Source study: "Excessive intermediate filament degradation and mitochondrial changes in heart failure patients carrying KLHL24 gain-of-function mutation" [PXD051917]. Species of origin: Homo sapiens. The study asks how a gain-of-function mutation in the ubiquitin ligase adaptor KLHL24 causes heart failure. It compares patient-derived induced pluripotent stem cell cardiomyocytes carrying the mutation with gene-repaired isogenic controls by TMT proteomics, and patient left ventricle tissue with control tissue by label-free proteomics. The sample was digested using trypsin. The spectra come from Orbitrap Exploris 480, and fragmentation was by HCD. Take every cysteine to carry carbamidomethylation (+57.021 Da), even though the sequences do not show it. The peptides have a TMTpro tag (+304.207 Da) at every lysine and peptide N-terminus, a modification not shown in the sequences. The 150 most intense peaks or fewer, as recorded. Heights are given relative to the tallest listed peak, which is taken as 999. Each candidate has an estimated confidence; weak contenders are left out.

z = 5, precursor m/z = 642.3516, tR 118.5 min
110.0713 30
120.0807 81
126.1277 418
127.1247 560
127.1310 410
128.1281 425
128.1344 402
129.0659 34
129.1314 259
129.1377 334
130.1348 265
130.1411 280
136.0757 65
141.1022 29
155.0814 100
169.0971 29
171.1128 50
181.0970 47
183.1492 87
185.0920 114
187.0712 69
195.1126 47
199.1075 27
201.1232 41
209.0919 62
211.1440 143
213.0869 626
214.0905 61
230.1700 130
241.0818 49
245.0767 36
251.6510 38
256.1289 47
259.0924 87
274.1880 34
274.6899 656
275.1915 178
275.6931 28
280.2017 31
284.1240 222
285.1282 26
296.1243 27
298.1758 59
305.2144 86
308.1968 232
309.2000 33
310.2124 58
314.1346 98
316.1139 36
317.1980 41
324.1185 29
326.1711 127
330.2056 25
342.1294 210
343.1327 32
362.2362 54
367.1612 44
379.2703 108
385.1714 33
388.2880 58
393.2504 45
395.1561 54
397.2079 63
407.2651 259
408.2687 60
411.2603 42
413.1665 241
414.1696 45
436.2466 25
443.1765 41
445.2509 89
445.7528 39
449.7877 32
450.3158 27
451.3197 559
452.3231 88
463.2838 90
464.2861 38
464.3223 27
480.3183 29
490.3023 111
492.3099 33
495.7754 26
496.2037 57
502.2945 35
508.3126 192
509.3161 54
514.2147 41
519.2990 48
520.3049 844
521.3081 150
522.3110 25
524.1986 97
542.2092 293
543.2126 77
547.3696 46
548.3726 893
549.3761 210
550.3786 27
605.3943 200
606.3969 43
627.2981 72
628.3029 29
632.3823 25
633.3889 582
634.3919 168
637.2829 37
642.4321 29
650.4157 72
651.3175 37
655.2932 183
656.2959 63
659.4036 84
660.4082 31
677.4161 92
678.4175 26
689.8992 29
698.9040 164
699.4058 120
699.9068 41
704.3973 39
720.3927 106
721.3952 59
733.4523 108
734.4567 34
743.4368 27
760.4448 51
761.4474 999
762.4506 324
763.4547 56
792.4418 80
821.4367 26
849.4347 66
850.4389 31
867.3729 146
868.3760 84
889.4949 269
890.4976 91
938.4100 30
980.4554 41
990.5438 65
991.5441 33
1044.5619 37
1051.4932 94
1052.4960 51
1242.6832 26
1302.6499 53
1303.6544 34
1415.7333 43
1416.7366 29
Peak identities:
- 126.13: reporter
- 127.12: reporter
- 127.13: reporter
- 128.13: reporter
- 128.13: reporter
- 129.13: reporter
- 129.14: reporter
- 130.13: reporter
- 130.14: reporter
- 141.10: int. AP-CO
- 155.08: int. PG
- 169.10: int. AP
- 171.11: int. GL
- 181.10: int. TP-H2O
- 183.15: int. LP-CO
- 185.09: int. PD-CO
- 187.07: int. GE
- 195.11: int. PP
- 199.11: int. TP
- 201.12: int. VT
- 211.14: int. LP
- 213.09: int. PD
- 214.09: int. PD isotope
- 241.08: int. EE-H2O
- 245.08: int. DE
- 259.09: int. EE
- 274.69: y2^2+
- 275.19: y2^2+ isotope
- 275.69: y2^2+ 2nd isotope
- 284.12: int. PGE
- 285.13: int. PGE isotope
- 296.12: int. TPD-H2O
- 298.18: int. VTP
- 305.21: intact tag
- 308.20: int. PPL
- 309.20: int. PPL isotope
- 310.21: int. PLV
- 314.13: int. TPD
- 316.11: int. GEE
- 324.12: int. PDE-H2O
- 326.17: int. LPD
- 330.21: y3-H2O^2+
- 342.13: int. PDE
- 343.13: int. PDE isotope
- 362.24: b1
- 397.21: int. PDIA
- 407.27: int. PPLV
- 408.27: int. PPLV isotope
- 411.26: int. PLVT
- 413.17: int. PGEE
- 414.17: int. PGEE isotope
- 436.25: y5-H2O^2+
- 443.18: int. TPDE
- 445.25: y5^2+
- 445.75: y5^2+ isotope
- 451.32: y1
- 452.32: y1 isotope
- 463.28: b2
- 464.29: b2 isotope
- 492.31: a3
- 495.78: y6^2+
- 502.29: b3-H2O
- 508.31: int. PPLVT
- 509.32: int. PPLVT isotope
- 520.30: b3
- 521.31: b3 isotope
- 522.31: b3 2nd isotope
- 542.21: int. PGEEE
- 543.21: int. PGEEE isotope
- 548.37: y2
- 549.38: y2 isotope
- 550.38: y2 2nd isotope
- 605.39: a4
- 606.40: a4 isotope
- 633.39: b4
- 634.39: b4 isotope
- 655.29: int. PGEEEL
- 656.30: int. PGEEEL isotope
- 659.40: y3-H2O
- 660.41: y3-H2O isotope
- 677.42: y3
- 678.42: y3 isotope
- 689.90: y10-H2O^2+
- 698.90: y10^2+
- 699.41: y10^2+ isotope
- 699.91: y10^2+ 2nd isotope
- 733.45: a5
- 734.46: a5 isotope
- 743.44: b5-H2O
- 761.45: b5
- 762.45: b5 isotope
- 763.45: b5 2nd isotope
- 792.44: y4
- 889.49: y5
- 890.50: y5 isotope
- 990.54: y6
- 991.54: y6 isotope
- 1044.56: b8
- 1302.65: b10
- 1303.65: b10 isotope
- 1415.73: b11
- 1416.74: b11 isotope
Candidate: GTGLQPGEEELPDIAPPLVTPDEPK
Confidence: 99%
PTMs: only the fixed ones
Formula: C131[13C]14H233N29[15N]4O47
Error: +0.3 ppm
Explained intensity: 86%
Cleavages seen: 15 of 24
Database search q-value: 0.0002
Protein: Ubiquitin carboxyl-terminal hydrolase 5 (USP5, P45974)
Species: Homo sapiens
Precursor neutral mass: 3206.722 Da
Order not fixed by the main ion series: P6-E8, P12-A15, P16-V19